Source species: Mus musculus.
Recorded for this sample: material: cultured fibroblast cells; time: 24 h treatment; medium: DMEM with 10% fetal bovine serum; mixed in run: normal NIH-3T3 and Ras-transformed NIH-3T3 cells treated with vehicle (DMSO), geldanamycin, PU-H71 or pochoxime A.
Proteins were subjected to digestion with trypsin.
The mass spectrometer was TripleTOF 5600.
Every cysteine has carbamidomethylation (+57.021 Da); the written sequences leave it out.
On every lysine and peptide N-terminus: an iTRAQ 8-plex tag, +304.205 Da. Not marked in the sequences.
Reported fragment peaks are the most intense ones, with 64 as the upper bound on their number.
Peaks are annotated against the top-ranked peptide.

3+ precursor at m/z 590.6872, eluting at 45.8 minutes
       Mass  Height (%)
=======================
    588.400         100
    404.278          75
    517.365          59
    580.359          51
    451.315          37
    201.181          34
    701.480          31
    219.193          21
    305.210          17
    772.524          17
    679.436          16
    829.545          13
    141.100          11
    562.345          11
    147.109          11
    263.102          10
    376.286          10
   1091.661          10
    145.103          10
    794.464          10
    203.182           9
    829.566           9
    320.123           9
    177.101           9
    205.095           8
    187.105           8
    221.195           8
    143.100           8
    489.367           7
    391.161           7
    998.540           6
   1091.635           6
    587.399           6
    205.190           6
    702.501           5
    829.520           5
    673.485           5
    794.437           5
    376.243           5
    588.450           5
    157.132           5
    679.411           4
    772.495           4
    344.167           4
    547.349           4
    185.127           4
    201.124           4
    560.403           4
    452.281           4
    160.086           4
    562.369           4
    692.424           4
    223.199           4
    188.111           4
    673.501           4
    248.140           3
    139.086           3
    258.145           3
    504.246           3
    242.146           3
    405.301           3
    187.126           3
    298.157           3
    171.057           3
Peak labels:
m/z 451.315: y1
m/z 580.359: y2
m/z 679.436: y3
m/z 794.464: y4
m/z 998.540: y6
m/z 404.278: b1
m/z 517.365: b2
m/z 588.400: b3
m/z 701.480: b4
m/z 772.524: b5
m/z 829.545: b6
m/z 1091.635: b8
m/z 562.345: y2-H2O
m/z 376.286: a1
m/z 489.367: a2
m/z 560.403: a3
m/z 673.485: a4
m/z 157.132: internal LA-CO
m/z 177.101: internal GF-CO
m/z 185.127: internal LA
m/z 205.095: internal GF
m/z 263.102: internal FD
m/z 320.123: internal GFD
m/z 391.161: internal AGFD
m/z 305.210: cleaved tag
ID: VLALAGFDVEK (prob. 99%)
Mass error: -8.5 ppm | Backbone bonds with an ion: 10 of 10 | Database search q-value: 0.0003